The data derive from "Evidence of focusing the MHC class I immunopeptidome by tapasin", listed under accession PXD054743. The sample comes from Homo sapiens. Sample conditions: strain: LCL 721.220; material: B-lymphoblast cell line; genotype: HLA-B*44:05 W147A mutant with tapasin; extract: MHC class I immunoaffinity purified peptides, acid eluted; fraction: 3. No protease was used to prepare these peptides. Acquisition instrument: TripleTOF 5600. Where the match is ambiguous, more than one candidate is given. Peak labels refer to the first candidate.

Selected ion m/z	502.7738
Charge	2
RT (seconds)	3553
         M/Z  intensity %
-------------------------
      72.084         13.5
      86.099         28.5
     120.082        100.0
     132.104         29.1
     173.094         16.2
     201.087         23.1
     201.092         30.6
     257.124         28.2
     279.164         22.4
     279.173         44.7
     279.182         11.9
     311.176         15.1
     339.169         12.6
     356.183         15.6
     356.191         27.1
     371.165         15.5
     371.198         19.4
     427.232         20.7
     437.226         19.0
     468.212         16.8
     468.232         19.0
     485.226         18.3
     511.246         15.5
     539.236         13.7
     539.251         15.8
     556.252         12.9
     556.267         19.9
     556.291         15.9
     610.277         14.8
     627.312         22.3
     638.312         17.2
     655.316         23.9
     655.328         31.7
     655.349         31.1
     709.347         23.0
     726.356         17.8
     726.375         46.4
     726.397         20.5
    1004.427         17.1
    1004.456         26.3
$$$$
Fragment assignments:
ion	m/z
y1 +I	132.104
y2 +F	279.173
b2 +AE	201.087
b4 +VA	371.198
b5 +N	485.226
b6 +A	556.267
b7 +V	655.349
b8 +A	726.375
b5-NH3	468.212
b6-NH3	539.251
b7-NH3	638.312
b8-NH3	709.347
a2	173.094
internal ANA	257.124
internal VANA	356.191
Imm-L/I	86.099
Imm-F	120.082
Best candidate: AEVANAVAFI
Assignment confidence: confident
Mods: none; Error: -0.8 ppm; Explained intensity: 54%; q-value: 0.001; From protein: ATP-binding cassette sub-family B member 10, mitochondrial (ABCB10, Q9NRK6); Taxon: Homo sapiens; Order not fixed by the main ion series: A1-E2, V3-A4